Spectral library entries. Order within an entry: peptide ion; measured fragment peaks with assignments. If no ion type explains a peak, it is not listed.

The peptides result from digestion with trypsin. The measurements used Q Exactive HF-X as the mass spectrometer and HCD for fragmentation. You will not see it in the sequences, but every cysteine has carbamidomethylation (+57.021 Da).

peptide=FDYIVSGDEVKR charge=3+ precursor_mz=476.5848
102.06	2	immonium E
120.08	100	immonium F
136.08	66	immonium Y
159.11	4	VS-CO internal
175.12	11	y1
185.17	17	IV-CO internal
187.11	4	VS internal
201.13	4	EV-CO internal
213.16	7	IV internal
229.12	3	EV internal
235.11	21	a2
251.11	10	DY-CO internal
257.16	2	y4-H2O^2
263.11	22	b2
279.10	11	DY internal
282.19	2	IVS-H2O internal
300.20	2	IVS internal
303.22	3	y2
323.68	2	y5^2
352.20	5	y6^2
392.19	5	DYI internal
395.71	19	y7^2
402.29	4	y3
426.17	6	b3
445.25	20	y8^2
501.79	4	y9^2
531.33	8	y4
583.32	3	y10^2
646.36	3	y5
703.38	14	y6
772.41	2	y7-H2O
790.42	44	y7
889.49	27	y8
1002.57	3	y9
Confidence: confident

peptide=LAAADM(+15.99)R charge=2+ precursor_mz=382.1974
157.14	91	a2
175.12	25	y1
185.13	78	b2
258.16	38	y2-CH4SO
322.16	37	y2
437.19	9	y3
444.23	10	y4-CH4SO
508.23	33	y4
515.26	76	y5-CH4SO
579.26	100	y5
586.30	54	y6-CH4SO
650.30	52	y6
Confidence: confident

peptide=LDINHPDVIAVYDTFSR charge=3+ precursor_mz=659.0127
110.07	10	immonium H
120.08	12	immonium F
136.08	52	immonium Y
175.12	24	y1
201.13	20	a2
229.12	18	b2
262.16	7	y2
312.16	8	PDV internal
385.68	5	y6-H2O^2
394.69	5	y6^2
409.23	12	y3
452.74	7	b8^2
510.27	54	y4
565.32	7	a5
593.31	18	b5
607.29	5	y5-H2O
625.30	66	y5
788.37	100	y6
805.39	13	b7
876.47	9	a8
887.44	37	y7
904.46	56	b8
958.47	36	y8
1017.55	23	b9
1071.56	6	y9
1088.59	50	b10
1187.66	13	b11
Confidence: confident

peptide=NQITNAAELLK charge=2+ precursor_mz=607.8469
101.07	6	immonium Q
102.06	7	immonium E
129.10	21	y1-H2O
130.09	12	y1-NH3
147.11	28	y1
215.12	5	a2
226.09	44	b2-NH3
243.11	100	b2
260.20	15	y2
272.13	5	AAE internal
339.17	7	b3-NH3
356.20	21	b3
373.29	13	y3
502.33	11	y4
541.82	8	y10-H2O^2
573.37	13	y5
644.41	14	y6
758.45	20	y7
859.50	77	y8
972.59	50	y9
Confidence: confident